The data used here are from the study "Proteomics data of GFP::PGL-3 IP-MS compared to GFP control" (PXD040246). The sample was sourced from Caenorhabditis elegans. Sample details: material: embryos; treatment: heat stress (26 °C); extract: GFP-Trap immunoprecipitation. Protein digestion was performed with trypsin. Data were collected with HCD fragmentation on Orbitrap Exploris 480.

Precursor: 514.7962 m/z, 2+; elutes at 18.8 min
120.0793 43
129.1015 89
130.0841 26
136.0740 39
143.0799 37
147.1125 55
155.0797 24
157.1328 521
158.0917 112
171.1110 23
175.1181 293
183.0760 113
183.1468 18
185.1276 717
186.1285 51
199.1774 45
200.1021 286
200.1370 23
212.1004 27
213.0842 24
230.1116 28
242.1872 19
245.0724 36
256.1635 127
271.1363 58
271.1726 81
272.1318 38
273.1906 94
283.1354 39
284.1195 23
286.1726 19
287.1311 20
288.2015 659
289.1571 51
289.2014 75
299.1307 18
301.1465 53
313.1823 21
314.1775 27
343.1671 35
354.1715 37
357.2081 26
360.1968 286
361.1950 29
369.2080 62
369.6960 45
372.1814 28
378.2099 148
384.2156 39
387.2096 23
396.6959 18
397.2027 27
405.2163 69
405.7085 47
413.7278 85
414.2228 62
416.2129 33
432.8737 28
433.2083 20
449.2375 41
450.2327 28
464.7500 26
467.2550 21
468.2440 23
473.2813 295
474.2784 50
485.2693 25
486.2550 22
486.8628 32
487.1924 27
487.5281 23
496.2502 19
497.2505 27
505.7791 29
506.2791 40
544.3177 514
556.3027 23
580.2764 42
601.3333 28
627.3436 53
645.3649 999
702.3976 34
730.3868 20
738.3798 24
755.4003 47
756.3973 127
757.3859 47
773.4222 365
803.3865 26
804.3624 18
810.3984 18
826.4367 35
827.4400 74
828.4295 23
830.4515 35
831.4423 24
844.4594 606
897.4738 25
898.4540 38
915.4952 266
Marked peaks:
* 143.0799 = internal-AA
* 157.1328 = a2
* 158.0917 = y1-NH3
* 175.1181 = y1
* 185.1276 = b2
* 186.1285 = b2 13C
* 200.1021 = internal-AQ
* 212.1004 = internal-QT-H2O
* 230.1116 = internal-QT
* 256.1635 = b3
* 271.1363 = internal-AAQ
* 272.1318 = y2-NH3
* 286.1726 = internal-TAI
* 289.1571 = y2
* 301.1465 = internal-AQT
* 314.1775 = y6-H2O^2
* 343.1671 = y3-NH3
* 360.1968 = y3
* 378.2099 = y7-H2O^2
* 413.7278 = y8-H2O^2
* 414.2228 = y8-NH3^2
* 467.2550 = b5-H2O
* 468.2440 = b5-NH3
* 473.2813 = y4
* 485.2693 = b5
* 506.2791 = prec-NH3^2
* 544.3177 = y5
* 556.3027 = b6
* 645.3649 = y6
* 756.3973 = y7-NH3
* 773.4222 = y7
* 827.4400 = y8-NH3
* 844.4594 = y8
* 915.4952 = y9
Peptide candidates:
- LAAQTAIANR: 0.99
Formula: C43H77N15O14
Calculated mass: 1027.5774 Da
Mass error: +0.4 ppm
Explained intensity: 68%
Protein: WW domain-containing protein (tcer-1, Q95PX7)
Measured neutral mass: 1027.578 Da
Order taken from the database: none